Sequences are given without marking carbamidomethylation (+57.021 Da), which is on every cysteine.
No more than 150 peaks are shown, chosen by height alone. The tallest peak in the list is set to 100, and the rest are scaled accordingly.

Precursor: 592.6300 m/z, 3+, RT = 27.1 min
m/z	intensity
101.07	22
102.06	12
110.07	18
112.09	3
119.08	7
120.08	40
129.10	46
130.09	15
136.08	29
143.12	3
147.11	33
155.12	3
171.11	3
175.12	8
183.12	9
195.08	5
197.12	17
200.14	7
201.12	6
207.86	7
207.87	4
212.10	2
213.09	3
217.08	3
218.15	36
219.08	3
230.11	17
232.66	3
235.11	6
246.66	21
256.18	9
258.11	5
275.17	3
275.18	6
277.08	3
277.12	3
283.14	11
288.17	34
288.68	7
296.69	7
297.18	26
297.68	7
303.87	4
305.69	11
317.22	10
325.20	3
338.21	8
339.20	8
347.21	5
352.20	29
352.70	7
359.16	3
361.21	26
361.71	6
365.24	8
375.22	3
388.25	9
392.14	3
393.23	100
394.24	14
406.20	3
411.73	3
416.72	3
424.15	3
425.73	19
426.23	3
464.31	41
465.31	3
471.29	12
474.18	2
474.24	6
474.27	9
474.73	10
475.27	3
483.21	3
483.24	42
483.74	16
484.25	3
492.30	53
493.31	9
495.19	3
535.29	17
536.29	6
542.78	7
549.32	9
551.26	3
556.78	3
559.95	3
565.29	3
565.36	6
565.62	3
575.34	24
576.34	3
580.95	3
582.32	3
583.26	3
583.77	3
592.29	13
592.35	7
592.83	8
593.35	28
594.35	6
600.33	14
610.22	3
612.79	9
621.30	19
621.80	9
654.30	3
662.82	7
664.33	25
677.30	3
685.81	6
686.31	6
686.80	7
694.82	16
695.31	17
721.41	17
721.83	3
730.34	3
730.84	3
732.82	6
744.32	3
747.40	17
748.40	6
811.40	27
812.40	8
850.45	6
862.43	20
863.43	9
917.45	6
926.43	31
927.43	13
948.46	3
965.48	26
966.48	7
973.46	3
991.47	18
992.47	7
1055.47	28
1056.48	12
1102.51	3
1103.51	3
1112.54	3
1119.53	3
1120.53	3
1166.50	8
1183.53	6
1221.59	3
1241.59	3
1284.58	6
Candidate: RVHVTQEDFEM[Oxidation]AVAK
Confidence in the match: almost certain, 99%
Monoisotopic mass: 1774.8672 Da
Explained intensity: 81%
Cleavages seen: 13 of 14
Organism: Homo sapiens
What each peak is:
101.07: imm. Q
102.06: imm. E
110.07: imm. H
112.09: imm. R-17
120.08: b2-17(2+)
129.10: y1-18
130.09: y1-17
143.12: int(AV-28)
147.11: y1
171.11: int(AV)
197.12: b3(2+)
200.14: y2-18
201.12: y2-17
212.10: int(TQ-18)
218.15: y2
219.08: int(M[Oxidation]A)
230.11: int(TQ)
246.66: b4(2+)
256.18: b2
258.11: int(QE)
277.08: int(EM[Oxidation])
277.12: int(FE)
288.17: b5-18(2+)
288.68: b5-18(2+) isotope
297.18: b5(2+)
297.68: b5(2+) isotope
317.22: y3
352.20: b6-18(2+)
352.70: b6-18(2+) isotope
359.16: int(TQE)
361.21: b6(2+)
361.71: b6(2+) isotope
365.24: a3
375.22: b3-18
388.25: y4
392.14: int(EDF)
393.23: b3
394.24: b3 isotope
406.20: y7(2+)
416.72: b7-18(2+)
424.15: int(FEM[Oxidation])
425.73: b7(2+)
426.23: b7(2+) isotope
464.31: a4
465.31: a4 isotope
471.29: y5-64
474.18: int(TQED)
474.24: b8-18(2+)
474.73: b8-17(2+)
483.24: b8(2+)
483.74: b8(2+) isotope
484.25: b8(2+) 2nd isotope
492.30: b4
493.31: b4 isotope
495.19: int(FEM[Oxidation]A)
535.29: y5
536.29: y5 isotope
556.78: b9(2+)
575.34: b5-18
576.34: b5-18 isotope
583.26: y10-18(2+)
583.77: y10-18(2+) isotope
600.33: y6-64
612.79: b10-17(2+)
621.30: b10(2+)
621.80: b10(2+) isotope
664.33: y6
685.81: b11-18(2+)
686.31: b11-17(2+)
686.80: b11-17(2+) isotope
694.82: b11(2+)
695.31: b11(2+) isotope
721.41: b6
721.83: b12-17(2+)
730.34: b12(2+)
730.84: b12(2+) isotope
747.40: y7-64
748.40: y7-64 isotope
811.40: y7
812.40: y7 isotope
850.45: b7
862.43: y8-64
863.43: y8-64 isotope
926.43: y8
927.43: y8 isotope
948.46: b8-17
965.48: b8
966.48: b8 isotope
991.47: y9-64
992.47: y9-64 isotope
1055.47: y9
1056.48: y9 isotope
1112.54: b9
1119.53: y10-64
1120.53: y10-64 isotope
1166.50: y10-17
1183.53: y10
1241.59: b10
1284.58: y11

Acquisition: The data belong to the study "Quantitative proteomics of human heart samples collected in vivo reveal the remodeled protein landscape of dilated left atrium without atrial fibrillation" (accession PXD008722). The specimen is from Homo sapiens. Sample details: material: right atrium biopsy; clinical group: mitral valve regurgitation; fraction: 4. Digestion: trypsin. Acquired on Q Exactive with HCD.